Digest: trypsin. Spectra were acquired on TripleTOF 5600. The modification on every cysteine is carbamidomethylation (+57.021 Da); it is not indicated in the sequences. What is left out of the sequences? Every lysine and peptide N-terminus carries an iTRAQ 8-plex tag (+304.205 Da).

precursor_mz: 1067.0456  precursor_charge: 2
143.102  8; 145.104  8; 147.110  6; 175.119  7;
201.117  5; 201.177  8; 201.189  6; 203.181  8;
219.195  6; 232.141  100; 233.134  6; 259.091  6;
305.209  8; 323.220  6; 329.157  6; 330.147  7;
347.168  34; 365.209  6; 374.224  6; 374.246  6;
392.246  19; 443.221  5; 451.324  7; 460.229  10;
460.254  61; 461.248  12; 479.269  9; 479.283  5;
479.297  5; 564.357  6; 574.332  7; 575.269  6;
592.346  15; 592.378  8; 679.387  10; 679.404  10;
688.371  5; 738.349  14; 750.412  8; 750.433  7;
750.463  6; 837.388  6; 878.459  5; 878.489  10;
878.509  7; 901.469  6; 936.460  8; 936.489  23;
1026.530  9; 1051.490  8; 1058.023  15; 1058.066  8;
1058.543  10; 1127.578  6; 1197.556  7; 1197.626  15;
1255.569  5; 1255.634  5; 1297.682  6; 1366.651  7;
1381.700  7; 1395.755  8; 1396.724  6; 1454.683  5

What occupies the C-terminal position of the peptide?
Arginine, written R.

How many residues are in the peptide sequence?
17 residues.

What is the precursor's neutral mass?
2132.077 Da, where the mass equals 2 times (m/z − 1.00728).

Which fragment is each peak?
[(175.12, "y1 +R"), (232.14, "y2 +G"), (347.17, "y3 +N(+0.98)"), (460.25, "y4 +I"), (575.27, "y5 +D"), (738.35, "y6 +Y"), (936.49, "y8 +VV"), (1051.49, "y9 +D"), (1454.68, "y13"), (392.25, "b1 +S"), (479.28, "b2 +S"), (679.39, "b4 +LS"), (750.43, "b5 +A"), (878.49, "b6 +Q"), (1197.63, "b9 +GFD"), (1395.76, "b11 +VV"), (329.16, "y3-H2O"), (330.15, "y3-NH3"), (443.22, "y4-NH3"), (460.23, "y8-NH3(2+)"), (1366.65, "y12-NH3"), (564.36, "a3"), (1058.02, "parent-H2O(2+)"), (1058.54, "parent-NH3(2+)")]

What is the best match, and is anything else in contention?
SSLSAQGFDVVYDIN(+0.98)GR, firm, 99%

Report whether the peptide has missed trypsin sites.
None present.

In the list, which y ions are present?
y1, y2, y3, y4, y5, y6, y8, y9 and y13.

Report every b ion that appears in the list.
b1, b2, b4, b5, b6, b9 and b11.

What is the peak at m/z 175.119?
m/z 175.119 is assigned as y1, that is, the last residue (R), charge 1+.